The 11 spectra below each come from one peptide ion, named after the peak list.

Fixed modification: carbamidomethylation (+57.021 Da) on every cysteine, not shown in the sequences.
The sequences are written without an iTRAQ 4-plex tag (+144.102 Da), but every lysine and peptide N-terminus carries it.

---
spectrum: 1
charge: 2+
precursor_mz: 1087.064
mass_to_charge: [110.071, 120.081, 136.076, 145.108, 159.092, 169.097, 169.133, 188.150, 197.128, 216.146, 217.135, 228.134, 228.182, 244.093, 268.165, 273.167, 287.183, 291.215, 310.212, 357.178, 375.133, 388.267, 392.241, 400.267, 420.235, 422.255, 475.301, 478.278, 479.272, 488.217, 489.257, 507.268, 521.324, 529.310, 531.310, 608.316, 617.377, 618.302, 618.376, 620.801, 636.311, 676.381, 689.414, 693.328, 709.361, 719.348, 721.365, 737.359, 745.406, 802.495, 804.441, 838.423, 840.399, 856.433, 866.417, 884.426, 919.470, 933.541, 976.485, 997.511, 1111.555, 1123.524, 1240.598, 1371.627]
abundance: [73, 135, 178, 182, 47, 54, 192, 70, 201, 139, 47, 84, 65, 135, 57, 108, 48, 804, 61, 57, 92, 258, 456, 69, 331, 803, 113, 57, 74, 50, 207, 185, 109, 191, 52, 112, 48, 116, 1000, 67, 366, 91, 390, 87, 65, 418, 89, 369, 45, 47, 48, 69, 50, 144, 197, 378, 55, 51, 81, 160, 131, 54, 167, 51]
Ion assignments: 120.081: imm F; 145.108: whole tag; 169.097: int(AP); 169.133: int(PV-CO); 188.150: a1+; 197.128: int(PV); 216.146: b1+; 228.134: int(LN); 244.093: int(NE); 268.165: int(APV); 273.167: b2+; 291.215: y1+; 357.178: int(LNE); 375.133: int(NEM); 392.241: a3+; 420.235: b3+; 422.255: y2+; 479.272: a4+; 488.217: int(LNEM); 489.257: b4-H2O+; 507.268: b4+; 521.324: y3+; 608.316: a5+; 618.302: b5-H2O+; 618.376: y4+; 636.311: b5+; 689.414: y5+; 709.361: a6+; 719.348: b6-H2O+; 737.359: b6+; 802.495: y6+; 856.433: a7+; 866.417: b7-H2O+; 884.426: b7+; 933.541: y7+; 997.511: b8+; 1111.555: b9+; 1240.598: b10+; 1371.627: b11+
Likeliest peptide: AGFSETFLNEMIAPVMK
Assignment confidence: 0.99
Calculated mass: 2172.1203 Da; Matched intensity: 81%; Species: Mus musculus; Precursor neutral mass: 2172.113 Da; Order not shown by the fragments: none

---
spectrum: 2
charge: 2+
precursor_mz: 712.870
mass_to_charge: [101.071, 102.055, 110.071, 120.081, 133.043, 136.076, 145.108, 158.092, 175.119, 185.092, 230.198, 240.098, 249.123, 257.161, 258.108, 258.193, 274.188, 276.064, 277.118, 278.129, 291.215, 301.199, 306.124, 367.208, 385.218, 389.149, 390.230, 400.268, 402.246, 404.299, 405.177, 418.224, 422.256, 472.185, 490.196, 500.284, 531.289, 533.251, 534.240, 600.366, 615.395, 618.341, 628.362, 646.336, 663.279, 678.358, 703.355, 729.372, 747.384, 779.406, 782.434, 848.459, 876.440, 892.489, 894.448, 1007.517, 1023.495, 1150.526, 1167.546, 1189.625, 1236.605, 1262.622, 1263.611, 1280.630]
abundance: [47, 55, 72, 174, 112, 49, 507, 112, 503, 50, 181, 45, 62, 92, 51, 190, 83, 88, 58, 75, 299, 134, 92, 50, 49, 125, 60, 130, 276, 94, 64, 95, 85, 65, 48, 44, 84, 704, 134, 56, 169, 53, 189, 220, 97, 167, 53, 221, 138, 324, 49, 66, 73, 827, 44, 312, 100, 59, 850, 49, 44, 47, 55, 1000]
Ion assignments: 101.071: imm Q; 102.055: imm E; 120.081: imm F; 133.043: imm C(cam); 145.108: whole tag; 158.092: y1-NH3+; 175.119: y1+; 230.198: a1+; 240.098: int(EQ-H2O); 249.123: int(TF); 257.161: y2-NH3+; 258.108: int(EQ); 258.193: b1+; 274.188: y2+; 276.064: int(CD); 277.118: int(FE); 385.218: y3-NH3+; 389.149: int(CDL); 390.230: a2+; 402.246: y3+; 405.177: int(FEQ); 418.224: b2+; 490.196: int(CDLT); 531.289: y4+; 533.251: b3+; 618.341: a4+; 646.336: b4+; 678.358: y5+; 729.372: b5-H2O+; 747.384: b5+; 779.406: y6+; 876.440: b6-H2O+; 892.489: y7+; 894.448: b6+; 1007.517: y8+; 1023.495: b7+; 1150.526: y9-NH3+; 1167.546: y9+
Likeliest peptide: LCDLTFEQVR
Assignment confidence: 0.99
Calculated mass: 1423.7251 Da; Matched intensity: 69%; Species: Mus musculus; Precursor neutral mass: 1423.725 Da; Order not shown by the fragments: none

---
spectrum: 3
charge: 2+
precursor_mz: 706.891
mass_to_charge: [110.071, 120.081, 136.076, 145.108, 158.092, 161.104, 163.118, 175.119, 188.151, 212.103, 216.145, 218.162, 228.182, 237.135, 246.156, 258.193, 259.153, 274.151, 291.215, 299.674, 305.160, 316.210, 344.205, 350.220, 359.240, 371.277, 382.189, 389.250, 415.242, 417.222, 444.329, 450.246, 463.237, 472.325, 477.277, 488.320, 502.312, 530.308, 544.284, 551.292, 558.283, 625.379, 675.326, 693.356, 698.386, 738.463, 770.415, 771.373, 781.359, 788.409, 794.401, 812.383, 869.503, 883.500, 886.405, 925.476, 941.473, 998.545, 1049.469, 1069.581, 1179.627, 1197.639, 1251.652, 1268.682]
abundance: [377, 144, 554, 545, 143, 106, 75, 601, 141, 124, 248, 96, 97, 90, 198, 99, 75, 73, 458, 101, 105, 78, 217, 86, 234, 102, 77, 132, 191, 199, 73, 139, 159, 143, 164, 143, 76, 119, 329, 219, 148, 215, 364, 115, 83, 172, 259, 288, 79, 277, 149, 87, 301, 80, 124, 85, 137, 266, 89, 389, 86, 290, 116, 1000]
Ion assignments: 110.071: imm H; 145.108: whole tag; 158.092: y1-NH3+; 175.119: y1+; 188.151: a1+; 216.145: b1+; 237.135: int(HV); 316.210: a2+; 344.205: b2+; 350.220: int(LHV); 382.189: int(MLH); 389.250: y3+; 415.242: b3+; 463.237: b7++; 488.320: y4+; 544.284: b4+; 625.379: y5+; 675.326: b5+; 698.386: p-NH3++; 738.463: y6+; 788.409: b6+; 869.503: y7+; 925.476: b7+; 998.545: y8+; 1069.581: y9+; 1179.627: y10-H2O+; 1197.639: y10+
Likeliest peptide: AQAEMLHVLTR
Assignment confidence: 0.99
Calculated mass: 1411.7728 Da; Matched intensity: 49%; Species: Mus musculus; Precursor neutral mass: 1411.767 Da; Order not shown by the fragments: L9-T10

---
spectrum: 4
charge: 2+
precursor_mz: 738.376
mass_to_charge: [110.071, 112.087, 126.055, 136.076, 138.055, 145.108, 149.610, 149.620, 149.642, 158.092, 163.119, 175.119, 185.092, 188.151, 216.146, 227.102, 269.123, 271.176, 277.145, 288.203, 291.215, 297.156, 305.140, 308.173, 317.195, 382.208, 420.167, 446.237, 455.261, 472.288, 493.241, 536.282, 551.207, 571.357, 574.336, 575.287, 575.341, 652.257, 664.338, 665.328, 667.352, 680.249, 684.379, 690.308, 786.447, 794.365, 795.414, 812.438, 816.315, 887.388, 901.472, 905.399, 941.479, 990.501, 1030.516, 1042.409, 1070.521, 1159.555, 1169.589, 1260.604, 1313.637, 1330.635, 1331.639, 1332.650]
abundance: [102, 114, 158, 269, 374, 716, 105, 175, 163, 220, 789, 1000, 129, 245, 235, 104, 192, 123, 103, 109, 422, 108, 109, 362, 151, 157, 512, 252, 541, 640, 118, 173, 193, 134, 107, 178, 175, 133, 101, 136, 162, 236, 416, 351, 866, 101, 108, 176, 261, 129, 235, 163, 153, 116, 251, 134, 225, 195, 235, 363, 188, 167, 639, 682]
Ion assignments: 112.087: imm R-NH3; 145.108: whole tag; 158.092: y1-NH3+; 175.119: y1+; 188.151: a1+; 216.146: b1+; 271.176: y2-NH3+; 288.203: y2+; 317.195: b2+; 446.237: b3+; 455.261: y4-NH3+; 472.288: y4+; 571.357: y5+; 575.287: b4+; 690.308: b5+; 786.447: y7+; 887.388: b7-H2O+; 901.472: y8+; 905.399: b7+; 1030.516: y9+; 1159.555: y10+; 1260.604: y11+
Likeliest peptide: ATEEDSQVPSIR
Assignment confidence: 0.99
Calculated mass: 1474.7385 Da; Matched intensity: 43%; Species: Mus musculus; Precursor neutral mass: 1474.737 Da; Order not shown by the fragments: S6-Q7, P9-S10

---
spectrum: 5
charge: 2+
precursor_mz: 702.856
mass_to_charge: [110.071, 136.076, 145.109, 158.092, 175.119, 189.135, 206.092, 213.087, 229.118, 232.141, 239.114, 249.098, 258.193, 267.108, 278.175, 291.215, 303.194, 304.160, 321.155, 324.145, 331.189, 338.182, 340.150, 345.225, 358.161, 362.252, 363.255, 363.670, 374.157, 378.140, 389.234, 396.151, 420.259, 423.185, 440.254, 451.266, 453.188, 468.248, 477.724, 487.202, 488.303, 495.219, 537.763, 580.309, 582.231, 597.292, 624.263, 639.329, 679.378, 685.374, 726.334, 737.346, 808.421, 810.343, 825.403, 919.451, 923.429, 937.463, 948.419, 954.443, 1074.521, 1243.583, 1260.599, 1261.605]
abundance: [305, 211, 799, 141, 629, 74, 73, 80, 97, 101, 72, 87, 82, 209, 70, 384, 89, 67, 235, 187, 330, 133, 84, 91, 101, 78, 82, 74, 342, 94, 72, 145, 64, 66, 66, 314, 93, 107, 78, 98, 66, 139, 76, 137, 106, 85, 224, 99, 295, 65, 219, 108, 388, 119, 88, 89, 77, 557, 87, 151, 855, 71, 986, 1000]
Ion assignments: 110.071: imm H; 136.076: imm Y; 145.109: whole tag; 158.092: y1-NH3+; 175.119: y1+; 229.118: int(EV); 239.114: int(HE-CO); 249.098: int(HE-H2O); 267.108: int(HE); 303.194: a1+; 321.155: y2-NH3+; 331.189: b1+; 338.182: y2+; 340.150: int(EEV-H2O); 358.161: int(EEV); 363.670: b4++; 378.140: int(HEE-H2O); 396.151: int(HEE); 440.254: a2+; 451.266: y3+; 468.248: b2+; 477.724: b6++; 487.202: int(EEVE); 495.219: int(HEEV); 537.763: y8++; 580.309: y4+; 597.292: b3+; 679.378: y5+; 726.334: b4+; 808.421: y6+; 825.403: b5+; 919.451: y7-H2O+; 937.463: y7+; 954.443: b6+; 1074.521: y8+
Likeliest peptide: WHEEVEIYR
Assignment confidence: 0.99
Calculated mass: 1403.6955 Da; Matched intensity: 60%; Species: Bos taurus; Precursor neutral mass: 1403.697 Da; Order not shown by the fragments: none

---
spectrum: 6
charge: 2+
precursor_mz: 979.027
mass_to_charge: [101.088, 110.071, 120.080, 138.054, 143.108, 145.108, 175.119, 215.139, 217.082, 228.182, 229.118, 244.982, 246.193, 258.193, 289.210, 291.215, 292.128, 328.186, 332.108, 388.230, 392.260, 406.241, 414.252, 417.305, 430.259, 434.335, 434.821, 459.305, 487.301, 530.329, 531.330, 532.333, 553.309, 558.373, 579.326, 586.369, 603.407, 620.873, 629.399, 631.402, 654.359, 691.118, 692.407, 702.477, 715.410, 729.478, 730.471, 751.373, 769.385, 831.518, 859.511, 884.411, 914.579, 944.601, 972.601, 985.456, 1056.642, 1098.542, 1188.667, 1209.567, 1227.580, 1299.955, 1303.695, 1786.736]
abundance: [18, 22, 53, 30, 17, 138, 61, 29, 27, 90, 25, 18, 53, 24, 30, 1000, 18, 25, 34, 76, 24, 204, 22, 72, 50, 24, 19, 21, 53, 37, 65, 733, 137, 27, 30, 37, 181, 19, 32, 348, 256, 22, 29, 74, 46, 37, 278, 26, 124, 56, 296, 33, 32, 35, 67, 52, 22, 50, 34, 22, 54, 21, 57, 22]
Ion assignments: 120.080: imm F; 145.108: whole tag; 215.139: int(LT); 217.082: int(TD); 229.118: int(VE); 291.215: y1+; 328.186: int(VVE); 332.108: int(TDD); 388.230: y2-H2O+; 406.241: y2+; 417.305: b1+; 532.333: b2+; 553.309: y3+; 603.407: a3+; 631.402: b3+; 654.359: y4+; 702.477: a4+; 730.471: b4+; 751.373: y5-H2O+; 769.385: y5+; 831.518: a5+; 859.511: b5+; 884.411: y6+; 944.601: a6+; 972.601: b6+; 985.456: y7+; 1098.542: y8+; 1188.667: b8+; 1209.567: y9-H2O+; 1227.580: y9+; 1303.695: b9+
Likeliest peptide: KDVVELTDDTFDK
Assignment confidence: 0.99
Calculated mass: 1956.0417 Da; Matched intensity: 81%; Species: Mus musculus; Precursor neutral mass: 1956.039 Da; Order not shown by the fragments: none

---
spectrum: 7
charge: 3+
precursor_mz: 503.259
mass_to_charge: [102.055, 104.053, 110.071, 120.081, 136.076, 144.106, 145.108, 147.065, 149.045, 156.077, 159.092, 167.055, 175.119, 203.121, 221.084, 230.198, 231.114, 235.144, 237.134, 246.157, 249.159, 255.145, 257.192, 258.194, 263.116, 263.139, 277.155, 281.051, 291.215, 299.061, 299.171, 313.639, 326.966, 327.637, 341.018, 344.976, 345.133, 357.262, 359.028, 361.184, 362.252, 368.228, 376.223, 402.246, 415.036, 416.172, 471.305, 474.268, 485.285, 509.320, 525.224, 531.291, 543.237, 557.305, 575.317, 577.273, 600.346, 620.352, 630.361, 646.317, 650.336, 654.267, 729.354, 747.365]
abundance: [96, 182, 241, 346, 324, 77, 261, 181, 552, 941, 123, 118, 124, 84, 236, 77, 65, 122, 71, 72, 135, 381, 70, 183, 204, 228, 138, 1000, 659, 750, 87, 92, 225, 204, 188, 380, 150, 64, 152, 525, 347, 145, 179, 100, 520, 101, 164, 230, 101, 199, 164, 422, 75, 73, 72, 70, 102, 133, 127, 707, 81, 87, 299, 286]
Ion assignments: 104.053: imm M; 110.071: imm H; 136.076: imm Y; 145.108: whole tag; 156.077: y1+; 237.134: y2-H2O+; 246.157: b1+; 255.145: y2+; 361.184: b2+; 368.228: y3+; 376.223: int(VYL); 474.268: b3+; 531.291: b4+; 630.361: y5+; 646.317: b5+; 729.354: b6-H2O+; 747.365: b6+
Likeliest peptide: TDIGDTMVYLVH
Assignment confidence: 0.99
Calculated mass: 1506.7510 Da; Matched intensity: 36%; Species: Mus musculus; Precursor neutral mass: 1506.755 Da; Order not shown by the fragments: V8-Y9

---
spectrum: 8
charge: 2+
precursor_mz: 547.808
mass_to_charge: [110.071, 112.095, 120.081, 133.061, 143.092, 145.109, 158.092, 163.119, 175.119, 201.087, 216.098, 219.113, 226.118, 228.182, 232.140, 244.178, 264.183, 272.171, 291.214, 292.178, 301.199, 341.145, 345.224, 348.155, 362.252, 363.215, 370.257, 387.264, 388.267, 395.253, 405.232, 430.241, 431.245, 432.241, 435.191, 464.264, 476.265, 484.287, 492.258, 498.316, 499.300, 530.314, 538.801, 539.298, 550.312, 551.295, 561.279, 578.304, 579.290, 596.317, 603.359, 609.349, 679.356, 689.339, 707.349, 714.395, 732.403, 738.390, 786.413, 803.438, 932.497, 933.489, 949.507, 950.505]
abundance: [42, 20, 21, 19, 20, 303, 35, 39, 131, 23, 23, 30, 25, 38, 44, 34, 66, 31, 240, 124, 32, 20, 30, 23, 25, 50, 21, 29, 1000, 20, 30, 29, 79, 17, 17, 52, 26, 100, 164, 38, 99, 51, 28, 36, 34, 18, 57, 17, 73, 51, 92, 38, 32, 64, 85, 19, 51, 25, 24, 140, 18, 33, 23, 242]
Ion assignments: 120.081: imm F; 145.109: whole tag; 201.087: int(AE); 216.098: int(SQ); 226.118: int(QP); 264.183: a1+; 291.214: y1+; 292.178: b1+; 363.215: b2+; 370.257: y2-H2O+; 388.267: y2+; 464.264: a3+; 492.258: b3+; 498.316: y3-H2O+; 499.300: y3-NH3+; 538.801: p-H2O++; 539.298: p-NH3++; 551.295: a4+; 561.279: b4-H2O+; 579.290: b4+; 603.359: y4+; 679.356: a5+; 689.339: b5-H2O+; 707.349: b5+; 714.395: y5-H2O+; 732.403: y5+; 786.413: y6-NH3+; 803.438: y6+
Likeliest peptide: FAESQPK
Assignment confidence: 0.99
Calculated mass: 1093.6011 Da; Matched intensity: 67%; Species: Mus musculus; Precursor neutral mass: 1093.601 Da; Order not shown by the fragments: none

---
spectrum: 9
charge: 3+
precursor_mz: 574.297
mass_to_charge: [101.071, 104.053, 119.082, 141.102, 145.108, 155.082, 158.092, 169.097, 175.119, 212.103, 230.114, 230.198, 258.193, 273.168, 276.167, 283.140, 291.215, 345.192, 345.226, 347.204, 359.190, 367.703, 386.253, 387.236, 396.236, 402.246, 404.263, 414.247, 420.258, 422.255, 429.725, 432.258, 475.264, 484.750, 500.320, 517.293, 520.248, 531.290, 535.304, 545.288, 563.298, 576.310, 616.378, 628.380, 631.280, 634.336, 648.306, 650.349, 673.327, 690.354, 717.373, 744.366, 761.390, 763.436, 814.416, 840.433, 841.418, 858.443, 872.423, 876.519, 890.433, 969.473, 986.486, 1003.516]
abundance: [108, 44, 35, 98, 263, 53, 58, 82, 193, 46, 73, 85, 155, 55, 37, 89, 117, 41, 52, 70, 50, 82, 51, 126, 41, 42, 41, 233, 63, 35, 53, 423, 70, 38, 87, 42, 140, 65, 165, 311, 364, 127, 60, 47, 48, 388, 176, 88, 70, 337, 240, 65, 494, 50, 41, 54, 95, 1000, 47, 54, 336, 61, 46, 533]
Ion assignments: 101.071: imm Q; 104.053: imm M; 141.102: int(PA-CO); 145.108: whole tag; 158.092: y1-NH3+; 169.097: int(PA); 175.119: y1+; 212.103: int(TQ-H2O); 230.114: int(TQ); 230.198: a1+; 258.193: b1+; 276.167: y2+; 283.140: int(PAN); 345.226: b2+; 347.204: y3+; 404.263: a3+; 414.247: b3-H2O+; 429.725: y8++; 432.258: b3+; 475.264: y4+; 484.750: y9-H2O++; 535.304: a4+; 545.288: b4-H2O+; 563.298: b4+; 576.310: y5+; 634.336: b5+; 673.327: y6-NH3+; 690.354: y6+; 717.373: b6-H2O+; 744.366: y7-NH3+; 761.390: y7+; 840.433: y8-H2O+; 841.418: y8-NH3+; 858.443: y8+; 969.473: y9-NH3+
Likeliest peptide: ISSMATQPANTQATR
Assignment confidence: 0.99
Calculated mass: 1719.8696 Da; Matched intensity: 70%; Species: Mus musculus; Precursor neutral mass: 1719.869 Da; Order not shown by the fragments: T6-Q7

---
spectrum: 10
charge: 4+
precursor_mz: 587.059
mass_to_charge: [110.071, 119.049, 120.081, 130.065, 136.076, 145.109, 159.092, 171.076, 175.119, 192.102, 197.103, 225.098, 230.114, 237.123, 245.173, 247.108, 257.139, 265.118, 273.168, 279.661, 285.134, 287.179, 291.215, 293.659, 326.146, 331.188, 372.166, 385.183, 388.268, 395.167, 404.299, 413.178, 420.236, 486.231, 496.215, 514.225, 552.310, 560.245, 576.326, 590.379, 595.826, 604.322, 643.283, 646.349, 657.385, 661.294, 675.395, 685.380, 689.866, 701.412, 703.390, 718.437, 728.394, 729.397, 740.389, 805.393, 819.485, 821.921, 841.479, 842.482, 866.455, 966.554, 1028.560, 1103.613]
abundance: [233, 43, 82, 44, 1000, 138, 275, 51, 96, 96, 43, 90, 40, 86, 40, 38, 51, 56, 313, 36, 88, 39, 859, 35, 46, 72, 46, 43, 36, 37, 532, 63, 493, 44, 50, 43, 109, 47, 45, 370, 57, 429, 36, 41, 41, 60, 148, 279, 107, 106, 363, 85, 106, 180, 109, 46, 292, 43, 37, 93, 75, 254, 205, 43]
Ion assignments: 110.071: imm H; 120.081: imm F; 136.076: imm Y; 145.109: whole tag; 159.092: imm W; 197.103: int(SH-CO); 225.098: int(SH); 230.114: int(TQ); 237.123: int(YT-CO); 245.173: a1+; 247.108: int(YT-H2O); 257.139: int(HF-CO); 265.118: int(YT); 273.168: b1+; 285.134: int(HF); 287.179: y3-NH3++; 291.215: y1+; 326.146: int(TSH); 372.166: int(SHF); 404.299: y2+; 413.178: int(STSH); 420.236: b2+; 552.310: y7++; 576.326: a4+; 590.379: y3+; 595.826: y8++; 604.322: b4+; 646.349: y9++; 675.395: a5+; 685.380: b5-H2O+; 689.866: y10++; 701.412: y4-NH3+; 703.390: b5+; 718.437: y4+; 740.389: y11++; 805.393: b13-H2O++; 819.485: y5+; 821.921: y12++; 866.455: b6+; 966.554: y6+; 1103.613: y7+
Likeliest peptide: QFPSVYTSTSHFTQWIK
Assignment confidence: 0.99
Calculated mass: 2344.2096 Da; Matched intensity: 83%; Species: Mus musculus; Precursor neutral mass: 2344.207 Da; Order not shown by the fragments: P3-S4

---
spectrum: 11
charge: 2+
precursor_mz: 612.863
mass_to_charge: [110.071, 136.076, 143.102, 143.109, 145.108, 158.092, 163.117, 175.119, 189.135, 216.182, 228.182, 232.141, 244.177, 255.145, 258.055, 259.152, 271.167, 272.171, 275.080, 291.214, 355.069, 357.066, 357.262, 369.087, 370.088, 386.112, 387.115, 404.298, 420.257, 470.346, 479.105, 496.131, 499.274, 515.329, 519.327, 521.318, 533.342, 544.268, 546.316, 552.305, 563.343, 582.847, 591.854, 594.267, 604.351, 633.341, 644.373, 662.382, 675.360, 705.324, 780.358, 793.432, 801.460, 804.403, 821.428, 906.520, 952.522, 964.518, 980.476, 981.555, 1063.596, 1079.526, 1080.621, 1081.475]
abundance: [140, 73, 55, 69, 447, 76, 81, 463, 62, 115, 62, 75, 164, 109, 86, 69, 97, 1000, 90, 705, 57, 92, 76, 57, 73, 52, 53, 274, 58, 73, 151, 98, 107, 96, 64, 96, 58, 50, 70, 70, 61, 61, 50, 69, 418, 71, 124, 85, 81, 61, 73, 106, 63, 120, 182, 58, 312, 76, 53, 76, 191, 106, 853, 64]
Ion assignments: 136.076: imm Y; 145.108: whole tag; 216.182: a1+; 244.177: b1+; 291.214: y1+; 404.298: y2+; 515.329: y3-H2O+; 533.342: y3+; 546.316: b3-NH3+; 563.343: b3+; 604.351: p-NH3++; 644.373: y4-H2O+; 662.382: y4+; 675.360: b4-NH3+; 793.432: a5+; 801.460: y5-NH3+; 804.403: b5-NH3+; 821.428: b5+; 964.518: y6-NH3+; 981.555: y6+
Likeliest peptide: VYREELK
Assignment confidence: 0.98
Calculated mass: 1223.7118 Da; Matched intensity: 37%; Species: Mus musculus; Precursor neutral mass: 1223.711 Da; Order not shown by the fragments: Y2-R3

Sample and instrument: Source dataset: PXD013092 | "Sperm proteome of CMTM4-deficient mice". In terms of species, the sample is from Mus musculus. Conditions of this sample: material: sperm; itraq mix: Cmtm4 knockout and wild type. Enzymatic digestion was performed using trypsin. Acquisition was done on Q Exactive.